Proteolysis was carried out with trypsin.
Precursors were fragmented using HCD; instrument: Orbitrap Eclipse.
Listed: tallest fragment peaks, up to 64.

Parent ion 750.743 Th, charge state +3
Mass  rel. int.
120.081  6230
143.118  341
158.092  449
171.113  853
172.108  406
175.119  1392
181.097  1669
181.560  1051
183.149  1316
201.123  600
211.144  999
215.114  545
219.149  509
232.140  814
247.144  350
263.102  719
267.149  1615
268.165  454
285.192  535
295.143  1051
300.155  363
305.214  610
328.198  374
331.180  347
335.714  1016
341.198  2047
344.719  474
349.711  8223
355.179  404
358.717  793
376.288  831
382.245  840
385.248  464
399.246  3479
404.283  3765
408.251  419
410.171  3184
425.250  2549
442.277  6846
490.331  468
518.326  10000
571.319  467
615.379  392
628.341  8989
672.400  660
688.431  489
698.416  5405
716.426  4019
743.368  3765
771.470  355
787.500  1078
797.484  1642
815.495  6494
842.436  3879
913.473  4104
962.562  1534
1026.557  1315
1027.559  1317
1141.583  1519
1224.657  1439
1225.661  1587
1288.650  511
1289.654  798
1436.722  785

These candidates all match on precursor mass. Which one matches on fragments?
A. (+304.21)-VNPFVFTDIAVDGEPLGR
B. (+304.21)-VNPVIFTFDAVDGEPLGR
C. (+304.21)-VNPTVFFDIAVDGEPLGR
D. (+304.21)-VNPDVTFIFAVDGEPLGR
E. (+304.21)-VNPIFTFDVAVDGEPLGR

Best fit: C
Matches (b and y ions) = 14 for A, 11 for B, 18 for C, 11 for D and 11 for E.

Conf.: 99%
Matched peaks:
| m/z | ion |
|---|---|
| 120.081 | imm(F) |
| 143.118 | int AV-CO |
| 158.092 | y1-NH3 |
| 171.113 | int AV |
| 175.119 | y1 |
| 183.149 | int PL-CO |
| 201.123 | int TV |
| 211.144 | int PL |
| 215.114 | y2-NH3 |
| 219.149 | int VF-CO |
| 232.140 | y2 |
| 247.144 | int VF |
| 263.102 | int FD |
| 267.149 | int FF-CO |
| 268.165 | int PLG |
| 295.143 | int FF |
| 300.155 | int DIA |
| 305.214 | whole tag |
| 328.198 | y3-NH3 |
| 376.288 | a1 |
| 404.283 | b1 |
| 410.171 | int FFD |
| 425.250 | y4-NH3 |
| 442.277 | y4 |
| 490.331 | a2 |
| 518.326 | b2 |
| 571.319 | y5 |
| 615.379 | b3 |
| 628.341 | y6 |
| 688.431 | a4 |
| 698.416 | b4-H2O |
| 716.426 | b4 |
| 743.368 | y7 |
| 787.500 | a5 |
| 797.484 | b5-H2O |
| 815.495 | b5 |
| 842.436 | y8 |
| 913.473 | y9 |
| 962.562 | b6 |
| 1026.557 | y10 |
| 1027.559 | y10 iso1 |
| 1141.583 | y11 |
| 1224.657 | b8 |
| 1225.661 | b8 iso1 |
| 1288.650 | y12 |
| 1289.654 | y12 iso1 |